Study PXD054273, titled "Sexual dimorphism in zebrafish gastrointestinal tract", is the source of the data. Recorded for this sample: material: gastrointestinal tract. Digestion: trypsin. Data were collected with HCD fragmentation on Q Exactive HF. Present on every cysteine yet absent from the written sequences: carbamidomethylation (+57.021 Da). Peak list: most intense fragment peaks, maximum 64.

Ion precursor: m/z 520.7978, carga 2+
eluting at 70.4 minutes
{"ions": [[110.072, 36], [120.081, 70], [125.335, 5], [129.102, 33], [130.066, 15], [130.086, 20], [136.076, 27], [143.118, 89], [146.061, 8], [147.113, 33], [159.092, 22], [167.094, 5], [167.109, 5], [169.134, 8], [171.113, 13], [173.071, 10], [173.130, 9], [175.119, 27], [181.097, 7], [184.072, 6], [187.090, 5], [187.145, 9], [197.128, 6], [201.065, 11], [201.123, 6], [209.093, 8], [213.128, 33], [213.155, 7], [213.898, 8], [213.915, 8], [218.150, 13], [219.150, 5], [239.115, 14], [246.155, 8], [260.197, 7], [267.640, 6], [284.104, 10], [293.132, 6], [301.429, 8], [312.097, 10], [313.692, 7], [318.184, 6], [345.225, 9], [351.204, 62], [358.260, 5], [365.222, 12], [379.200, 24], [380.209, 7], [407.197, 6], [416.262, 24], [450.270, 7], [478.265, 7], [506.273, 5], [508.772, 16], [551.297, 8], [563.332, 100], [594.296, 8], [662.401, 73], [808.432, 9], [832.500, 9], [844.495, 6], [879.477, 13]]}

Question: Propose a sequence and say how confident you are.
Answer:
  (-17.03)-QPGIVFAVAR	99%

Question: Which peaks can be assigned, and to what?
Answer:
- 120.081: Imm-F
- 175.119: y1
- 181.097: a2
- 209.093: b2
- 246.155: y2
- 318.184: internal VFA
- 345.225: y3
- 351.204: a4
- 379.200: b4
- 416.262: y4
- 450.270: a5
- 478.265: b5
- 563.332: y5
- 662.401: y6
- 832.500: y8

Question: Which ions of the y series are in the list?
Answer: y1, y2, y3, y4, y5, y6 and y8.

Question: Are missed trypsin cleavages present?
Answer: The peptide contains none.